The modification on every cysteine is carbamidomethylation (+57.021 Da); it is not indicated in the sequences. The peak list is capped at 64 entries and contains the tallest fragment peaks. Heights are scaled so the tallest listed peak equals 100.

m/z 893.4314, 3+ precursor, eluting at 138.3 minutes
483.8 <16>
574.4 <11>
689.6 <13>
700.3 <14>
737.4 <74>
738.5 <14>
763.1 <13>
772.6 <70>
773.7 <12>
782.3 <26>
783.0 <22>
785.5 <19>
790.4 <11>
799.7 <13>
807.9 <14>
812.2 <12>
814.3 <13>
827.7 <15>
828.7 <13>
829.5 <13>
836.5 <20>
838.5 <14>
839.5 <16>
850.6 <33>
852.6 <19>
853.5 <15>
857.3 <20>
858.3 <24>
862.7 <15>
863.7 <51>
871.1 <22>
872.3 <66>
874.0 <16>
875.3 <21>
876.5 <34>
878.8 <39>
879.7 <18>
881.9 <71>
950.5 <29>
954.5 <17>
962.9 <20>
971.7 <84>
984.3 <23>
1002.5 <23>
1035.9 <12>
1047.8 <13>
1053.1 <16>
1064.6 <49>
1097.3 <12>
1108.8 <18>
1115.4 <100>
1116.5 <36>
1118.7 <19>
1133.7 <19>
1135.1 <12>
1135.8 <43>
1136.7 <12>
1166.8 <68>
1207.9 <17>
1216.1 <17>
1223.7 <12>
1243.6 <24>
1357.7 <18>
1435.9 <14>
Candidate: [Carbamyl]-GGYCRYTTIQNWANNVYNLVTK
Est. probability: 45%
Close rivals: none
Measured neutral mass: 2677.272 Da
Annotated peaks:
1115.4  b9
971.7  b16(2+)
737.4  y6
772.6  b12(2+)
1166.8  b19(2+)
1064.6  y9
1135.8  y10
1116.5  b9 isotope
950.5  y8
782.3  b6-H2O or y13(2+)
1243.6  b10
1002.5  b8
836.5  y7
1357.7  b11
1216.1  b20(2+)
1053.1  b17(2+)
807.9  b13(2+)
738.5  y6 isotope
1136.7  y10 isotope
574.4  y5

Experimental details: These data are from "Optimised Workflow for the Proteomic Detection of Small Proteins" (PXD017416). Sampled organism(s): Bacillus subtilis subsp. subtilis str. 168. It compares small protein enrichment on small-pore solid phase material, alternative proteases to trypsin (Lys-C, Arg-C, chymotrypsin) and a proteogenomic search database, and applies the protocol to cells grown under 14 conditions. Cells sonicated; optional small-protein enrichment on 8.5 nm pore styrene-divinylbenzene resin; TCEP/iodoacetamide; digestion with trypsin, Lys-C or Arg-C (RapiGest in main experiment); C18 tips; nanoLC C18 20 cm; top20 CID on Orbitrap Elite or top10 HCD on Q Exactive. Sample details: strain: 168 trp+; material: cells; extract: Lys-C digest; method: LTQ Orbitrap Elite, CID. Proteolysis: trypsin. Ion dissociation was performed by CID. Low-resolution MS/MS; allow 0.5 m/z on fragment masses.